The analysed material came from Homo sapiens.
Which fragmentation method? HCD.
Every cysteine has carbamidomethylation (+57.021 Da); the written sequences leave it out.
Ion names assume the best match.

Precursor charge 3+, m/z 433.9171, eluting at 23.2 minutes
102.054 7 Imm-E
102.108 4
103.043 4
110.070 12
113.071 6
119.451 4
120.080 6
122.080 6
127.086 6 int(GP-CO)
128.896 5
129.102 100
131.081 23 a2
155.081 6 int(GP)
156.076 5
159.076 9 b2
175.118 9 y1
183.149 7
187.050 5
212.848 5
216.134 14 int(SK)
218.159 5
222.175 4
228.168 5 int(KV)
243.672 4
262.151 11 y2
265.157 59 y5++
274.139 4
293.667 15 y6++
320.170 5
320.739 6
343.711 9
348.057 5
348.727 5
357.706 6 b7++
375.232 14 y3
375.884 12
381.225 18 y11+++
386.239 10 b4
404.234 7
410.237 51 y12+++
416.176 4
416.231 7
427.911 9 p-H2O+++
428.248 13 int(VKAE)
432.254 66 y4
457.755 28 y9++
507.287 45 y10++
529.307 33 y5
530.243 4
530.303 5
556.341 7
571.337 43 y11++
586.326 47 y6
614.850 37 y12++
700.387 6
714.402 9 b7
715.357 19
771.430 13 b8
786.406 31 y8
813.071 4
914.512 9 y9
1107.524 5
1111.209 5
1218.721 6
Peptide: ASKVKAEGPGLSR 0.99
Elemental formula: C55H98N18O18
Theoretical neutral mass: 1298.7306 Da
Error: -0.9 ppm
Explained intensity: 68%
From protein: Filamin-A (FLNA, P21333)
Taxon: Homo sapiens